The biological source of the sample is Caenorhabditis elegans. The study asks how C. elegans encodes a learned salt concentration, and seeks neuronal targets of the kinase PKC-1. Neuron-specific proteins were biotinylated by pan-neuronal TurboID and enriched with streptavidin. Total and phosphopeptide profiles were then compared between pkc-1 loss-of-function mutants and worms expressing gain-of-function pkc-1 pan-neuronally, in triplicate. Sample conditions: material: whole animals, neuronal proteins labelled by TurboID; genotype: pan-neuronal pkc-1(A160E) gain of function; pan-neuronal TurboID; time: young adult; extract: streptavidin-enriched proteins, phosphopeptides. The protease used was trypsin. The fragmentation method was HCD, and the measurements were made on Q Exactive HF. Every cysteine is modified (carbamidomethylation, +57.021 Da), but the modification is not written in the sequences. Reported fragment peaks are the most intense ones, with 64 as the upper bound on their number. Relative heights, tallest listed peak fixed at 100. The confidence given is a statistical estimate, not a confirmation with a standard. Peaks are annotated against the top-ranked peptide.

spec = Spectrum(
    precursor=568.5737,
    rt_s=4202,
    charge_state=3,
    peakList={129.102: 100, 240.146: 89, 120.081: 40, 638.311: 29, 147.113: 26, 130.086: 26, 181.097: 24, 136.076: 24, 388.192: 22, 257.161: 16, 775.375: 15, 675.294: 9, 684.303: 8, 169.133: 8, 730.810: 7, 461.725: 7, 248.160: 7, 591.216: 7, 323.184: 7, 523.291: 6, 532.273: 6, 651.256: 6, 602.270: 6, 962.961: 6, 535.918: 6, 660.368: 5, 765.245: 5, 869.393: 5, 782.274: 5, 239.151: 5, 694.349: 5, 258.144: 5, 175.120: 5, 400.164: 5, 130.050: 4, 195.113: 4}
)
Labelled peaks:
- y1, 147.113
- y2, 248.160
- y4, 523.291
- y5, 638.311
- y6, 775.375
- y6^2, 388.192
- y7^2, 461.725
- b2, 257.161
- b6, 782.274
- b9^2, 591.216
- y1-H2O, 129.102
- y1-NH3, 130.086
- y11-H3PO4^2, 675.294
- b2-H2O, 239.151
- b2-H2O^2, 120.081
- b6-NH3, 765.245
- p-H3PO4^3, 535.918
- DFH internal, 400.164
Best hit: KQS[Phospho]ENDFHDFQTK [high]
Calculated mass: 1702.6988 Da; Explained intensity: 60%; Cleavages seen: 7 of 12; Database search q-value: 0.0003; Protein match: Trimethylguanosine synthase (tgs-1, Q94013); Location: 211-223; Precursor neutral mass: 1702.699 Da; Residues whose order the peaks leave open: K1-Q2, S3-D6, F10-Q11